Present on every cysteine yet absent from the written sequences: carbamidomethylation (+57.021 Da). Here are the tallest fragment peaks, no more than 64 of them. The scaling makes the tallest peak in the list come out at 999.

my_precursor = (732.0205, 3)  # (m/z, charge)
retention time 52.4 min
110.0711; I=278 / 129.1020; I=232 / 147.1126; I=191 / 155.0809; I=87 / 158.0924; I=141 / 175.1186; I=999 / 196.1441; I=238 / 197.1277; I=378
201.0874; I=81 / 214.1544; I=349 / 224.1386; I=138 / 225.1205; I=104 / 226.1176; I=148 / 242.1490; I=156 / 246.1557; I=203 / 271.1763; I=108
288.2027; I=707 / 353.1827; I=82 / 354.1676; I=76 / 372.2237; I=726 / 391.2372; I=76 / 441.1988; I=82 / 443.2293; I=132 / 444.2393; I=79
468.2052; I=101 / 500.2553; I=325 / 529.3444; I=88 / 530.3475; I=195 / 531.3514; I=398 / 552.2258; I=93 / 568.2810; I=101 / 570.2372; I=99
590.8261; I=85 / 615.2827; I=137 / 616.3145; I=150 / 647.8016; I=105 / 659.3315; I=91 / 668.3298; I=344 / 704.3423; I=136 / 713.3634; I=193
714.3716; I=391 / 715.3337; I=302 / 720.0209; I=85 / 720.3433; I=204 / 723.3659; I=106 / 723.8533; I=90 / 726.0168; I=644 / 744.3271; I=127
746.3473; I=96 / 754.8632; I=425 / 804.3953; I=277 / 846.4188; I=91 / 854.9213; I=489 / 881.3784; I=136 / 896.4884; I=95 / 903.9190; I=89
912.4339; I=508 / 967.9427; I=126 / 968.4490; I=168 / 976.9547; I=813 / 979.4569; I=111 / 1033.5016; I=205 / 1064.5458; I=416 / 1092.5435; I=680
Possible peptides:
1) QLEDTVTLRQEHEDSTHR (99%)
Modified residues: none; Chemical formula: C89H144N30O35; Precursor mass error: -0.6 ppm; Share of listed intensity explained: 51%; Cleavages seen: 13 of 17; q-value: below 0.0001; Protein: Serine/threonine-protein kinase MRCK beta (Cdc42bpb, Q7TT50); Precursor neutral mass: 2193.040 Da; Residues whose order the peaks leave open: R9-E11, S15-H17
Peak annotations: 175.12 -> y1 +R; 500.26 -> y4 +STH; 615.28 -> y5 +D; 744.33 -> y6 +E; 881.38 -> y7 +H; 441.20 -> y7^2; 647.80 -> y10^2 +RQE; 704.34 -> y11^2 +L; 754.86 -> y12^2 +T; 804.40 -> y13^2 +V; 854.92 -> y14^2 +T; 912.43 -> y15^2 +D; 976.95 -> y16^2 +E; 1033.50 -> y17^2 +L; 242.15 -> b2 +QL; 158.09 -> y1-NH3; 746.35 -> y12-NH3^2; 903.92 -> y15-NH3^2; 967.94 -> y16-H2O^2; 968.45 -> y16-NH3^2; 224.14 -> b2-H2O; 225.12 -> b2-NH3; 353.18 -> b3-H2O; 354.17 -> b3-NH3; 468.21 -> b4-H2O; 570.24 -> b5-NH3; 668.33 -> b6-H2O; 214.15 -> a2; 726.02 -> precursor-H2O^3; 110.07 -> immonium H

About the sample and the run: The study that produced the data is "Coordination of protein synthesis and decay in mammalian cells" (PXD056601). The sample was taken from Mus musculus. The digestion used trypsin. Instrument used: Orbitrap Exploris 480. Fragmentation used: HCD.